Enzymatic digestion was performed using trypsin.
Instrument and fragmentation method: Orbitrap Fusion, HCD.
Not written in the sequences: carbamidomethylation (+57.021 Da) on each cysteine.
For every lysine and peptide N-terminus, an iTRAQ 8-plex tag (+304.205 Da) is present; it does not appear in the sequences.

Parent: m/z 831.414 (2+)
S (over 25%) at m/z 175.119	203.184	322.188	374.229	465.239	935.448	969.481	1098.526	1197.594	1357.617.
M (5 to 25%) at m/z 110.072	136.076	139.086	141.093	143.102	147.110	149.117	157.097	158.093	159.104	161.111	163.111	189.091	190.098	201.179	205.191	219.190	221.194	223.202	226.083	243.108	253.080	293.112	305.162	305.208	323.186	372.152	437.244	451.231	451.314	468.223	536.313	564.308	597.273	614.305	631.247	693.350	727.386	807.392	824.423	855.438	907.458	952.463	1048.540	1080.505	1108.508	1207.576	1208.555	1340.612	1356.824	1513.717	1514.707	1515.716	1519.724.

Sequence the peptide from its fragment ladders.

For precursor m/z 831.414 and charge 2+: neutral mass 1660.813 Da.

y-ion series, C-terminus onward, starting at 19.018 (water plus a proton):
y1 175.119: +156.101 = R
y2 322.188: +147.069 = F
y3 451.231: +129.043 = E
y4 614.305: +163.074 = Y
y5 727.386: +113.081 = L/I
y6 855.438: +128.052 = Q
y7 969.481: +114.043 = N
y8 1098.526: +129.045 = E
y9 1197.594: +99.068 = V
Subtract the last y ion from the whole peptide (MH+): 464.23 = C(+57.02) with the terminal +304.21

b fragments, read from the N-terminus, starting with one proton (1.007):
b1 465.239: +464.232 = C(+57.02) with the terminal +304.21
b2 564.308: +99.069 = V
b3 693.350: +129.042 = E
b4 807.392: +114.042 = N
b5 935.448: +128.056 = Q
b6 1048.540: +113.092 = L/I

The match is CVENQIYEFR (calculated mass 1660.819 Da). The masses do not tell L from I, so that choice is not read from the ladders.

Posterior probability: 0.99
Fragment assignments: 175.119: y(1); 322.188: y(2); 451.231: y(3); 614.305: y(4); 727.386: y(5); 855.438: y(6); 969.481: y(7); 1098.526: y(8); 1197.594: y(9); 465.239: b(1); 564.308: b(2); 693.350: b(3); 807.392: b(4); 935.448: b(5); 1048.540: b(6); 158.093: y(1)-NH3; 305.162: y(2)-NH3; 597.273: y(4)-NH3; 952.463: y(7)-NH3; 1080.505: y(8)-H2O; 437.244: a(1); 536.313: a(2); 907.458: a(5); 243.108: internal-NQ; 293.112: internal-YE; 372.152: internal-ENQ; 136.076: immonium Y